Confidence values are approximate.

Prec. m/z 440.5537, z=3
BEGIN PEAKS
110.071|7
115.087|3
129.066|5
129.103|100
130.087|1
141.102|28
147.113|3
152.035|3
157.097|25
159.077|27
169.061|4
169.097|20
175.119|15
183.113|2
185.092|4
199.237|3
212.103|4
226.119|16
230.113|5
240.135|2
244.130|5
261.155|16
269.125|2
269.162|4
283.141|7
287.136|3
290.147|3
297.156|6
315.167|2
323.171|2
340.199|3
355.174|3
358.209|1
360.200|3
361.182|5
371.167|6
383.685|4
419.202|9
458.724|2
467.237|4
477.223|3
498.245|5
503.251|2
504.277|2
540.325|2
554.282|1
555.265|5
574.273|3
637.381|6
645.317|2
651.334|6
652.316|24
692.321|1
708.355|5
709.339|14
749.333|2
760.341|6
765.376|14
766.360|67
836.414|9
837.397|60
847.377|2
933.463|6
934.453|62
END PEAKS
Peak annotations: [(175.119, "y1"), (290.147, "y2"), (361.182, "y3"), (498.245, "y4"), (555.265, "y5"), (652.316, "y6"), (709.339, "y7"), (355.174, "y7++"), (766.360, "y8"), (383.685, "y8++"), (837.397, "y9"), (419.202, "y9++"), (934.453, "y10"), (503.251, "y11++"), (157.097, "b2"), (244.130, "b3"), (315.167, "b4"), (749.333, "y8-NH3"), (226.119, "b3-H2O"), (297.156, "b4-H2O"), (129.103, "a2"), (129.066, "internal AG"), (141.102, "internal AP-CO"), (159.077, "internal SA"), (169.097, "internal AP"), (212.103, "internal GGP"), (230.113, "internal SAA"), (240.135, "internal AAP"), (269.125, "internal GGPG"), (283.141, "internal PAGG"), (110.071, "imm H")]
Putative peptide: GVSAAPAGGPGHAN[Deamidated]R [99%]
Modified residues: deamidation on N14
Chemical formula: C54H86N20O19
Monoisotopic mass: 1318.6378 Da
Error: +1.1 ppm
Backbone bonds with an ion: 13 of 14
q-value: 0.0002
Precursor neutral mass: 1318.639 Da
Residues whose order the peaks leave open: G1-V2

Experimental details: The origin of the sample is Schistosoma mansoni. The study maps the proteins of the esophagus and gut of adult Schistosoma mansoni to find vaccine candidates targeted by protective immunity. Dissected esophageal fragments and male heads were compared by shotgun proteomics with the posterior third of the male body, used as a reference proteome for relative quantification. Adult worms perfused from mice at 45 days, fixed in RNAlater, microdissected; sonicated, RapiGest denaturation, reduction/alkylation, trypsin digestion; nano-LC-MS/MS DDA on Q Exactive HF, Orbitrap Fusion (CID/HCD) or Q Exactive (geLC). Sample details: material: esophageal fragment; time: adult, 45 days after mouse infection. The proteins were cleaved with trypsin.